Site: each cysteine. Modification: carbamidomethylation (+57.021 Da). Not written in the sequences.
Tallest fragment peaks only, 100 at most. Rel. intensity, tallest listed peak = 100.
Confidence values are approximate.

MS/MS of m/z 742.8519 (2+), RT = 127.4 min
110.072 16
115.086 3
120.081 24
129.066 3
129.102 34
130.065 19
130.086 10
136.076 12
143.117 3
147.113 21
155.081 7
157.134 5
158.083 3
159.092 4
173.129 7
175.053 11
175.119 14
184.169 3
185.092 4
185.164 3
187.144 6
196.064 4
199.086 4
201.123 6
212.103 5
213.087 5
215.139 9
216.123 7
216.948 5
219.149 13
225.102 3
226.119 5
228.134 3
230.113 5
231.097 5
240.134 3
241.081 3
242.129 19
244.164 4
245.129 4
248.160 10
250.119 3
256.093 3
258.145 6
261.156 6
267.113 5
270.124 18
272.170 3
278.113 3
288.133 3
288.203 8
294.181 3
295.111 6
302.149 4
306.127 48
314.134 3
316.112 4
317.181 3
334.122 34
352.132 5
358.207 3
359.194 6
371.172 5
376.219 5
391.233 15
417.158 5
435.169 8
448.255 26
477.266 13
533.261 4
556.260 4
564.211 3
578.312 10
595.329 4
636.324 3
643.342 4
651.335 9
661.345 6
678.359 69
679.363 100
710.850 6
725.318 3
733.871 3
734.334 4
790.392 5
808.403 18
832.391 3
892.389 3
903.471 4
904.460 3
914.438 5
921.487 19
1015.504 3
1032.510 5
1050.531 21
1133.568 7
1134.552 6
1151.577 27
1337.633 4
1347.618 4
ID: M(ox)WTELETTTQTK (near certain, 99%)
PTMs: oxidation on M1
Molecular formula: C63H101N15O24S
Cleavages seen: 10 of 11
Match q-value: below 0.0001
Protein match: Spectrin beta chain (sptbn1, A0AB13A3L2)
Position in protein: 1282-1293
Precursor neutral mass: 1483.689 Da
Order not shown by the fragments: M1-W2
Matched peaks: y1-H2O+ (129.102); y1-NH3+ (130.086); y1+ (147.113); W immonium (159.092); internal TQ-H2O (212.103); internal TE-H2O (213.087); internal TQ (230.113); internal TE (231.097); y2+ (248.160); b2-CH4SO+ (270.124); internal WT (288.133); a2+ (306.127); b2-H2O+ (316.112); b2+ (334.122); y3-H2O+ (358.207); y3-NH3+ (359.194); b3-CH4SO+ (371.172); y3+ (376.219); b3-H2O+ (417.158); b3+ (435.169); y4+ (477.266); b4+ (564.211); y5+ (578.312); y6-H2O+ (661.345); y6+ (679.363); parent-CH4SO++ (710.850); parent-NH3++ (734.334); y7-H2O+ (790.392); y7+ (808.403); y8-H2O+ (903.471); y8-NH3+ (904.460); y8+ (921.487); y9+ (1050.531); y10-H2O+ (1133.568); y10-NH3+ (1134.552); y10+ (1151.577)

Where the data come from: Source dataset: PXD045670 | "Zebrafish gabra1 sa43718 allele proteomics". Species sampled: Danio rerio. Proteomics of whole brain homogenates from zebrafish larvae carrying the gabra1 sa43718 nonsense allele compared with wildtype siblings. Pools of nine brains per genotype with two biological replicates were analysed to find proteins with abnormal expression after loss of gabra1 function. Sample conditions: material: whole brain homogenate. Proteins were digested with trypsin. The mass spectrometer used for acquisition was Q Exactive.